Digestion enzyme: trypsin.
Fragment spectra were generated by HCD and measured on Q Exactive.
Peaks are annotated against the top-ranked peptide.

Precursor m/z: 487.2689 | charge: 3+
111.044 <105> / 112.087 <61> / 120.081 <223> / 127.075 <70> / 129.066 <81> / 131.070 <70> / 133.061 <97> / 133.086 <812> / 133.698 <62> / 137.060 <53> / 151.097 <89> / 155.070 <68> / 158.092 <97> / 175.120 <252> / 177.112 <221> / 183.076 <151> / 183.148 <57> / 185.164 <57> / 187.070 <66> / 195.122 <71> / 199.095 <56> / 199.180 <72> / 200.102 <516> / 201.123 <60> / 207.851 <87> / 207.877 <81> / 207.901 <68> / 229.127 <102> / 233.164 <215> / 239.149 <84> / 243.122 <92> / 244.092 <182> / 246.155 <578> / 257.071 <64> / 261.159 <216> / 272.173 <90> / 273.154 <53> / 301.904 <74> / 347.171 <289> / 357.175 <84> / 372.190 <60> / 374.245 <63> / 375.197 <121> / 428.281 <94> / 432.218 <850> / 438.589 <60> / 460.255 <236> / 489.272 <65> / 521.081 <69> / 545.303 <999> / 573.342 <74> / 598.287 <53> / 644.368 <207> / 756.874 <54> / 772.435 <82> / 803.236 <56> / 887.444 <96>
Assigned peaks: 175.120 [y1], 246.155 [y2], 375.197 [y3], 432.218 [y4], 545.303 [y5], 273.154 [y5^2+], 644.368 [y6], 772.435 [y7], 887.444 [y8], 200.102 [b2], 347.171 [b3], 460.255 [b4], 573.342 [b5], 158.092 [y1-17], 229.127 [y2-17], 183.076 [b2-17], 187.070 [internal-GE], 233.164 [internal-FL-28], 244.092 [internal-DQ], 261.159 [internal-FL], 357.175 [internal-IDQ], 374.245 [internal-FLI], 489.272 [internal-FLID], 112.087 [immonium R-17], 120.081 [immonium F]
Putative peptide: AQFLIDQVLGEAR (near certain, 99%)
Mods: none | Formula: C65H106N18O20 | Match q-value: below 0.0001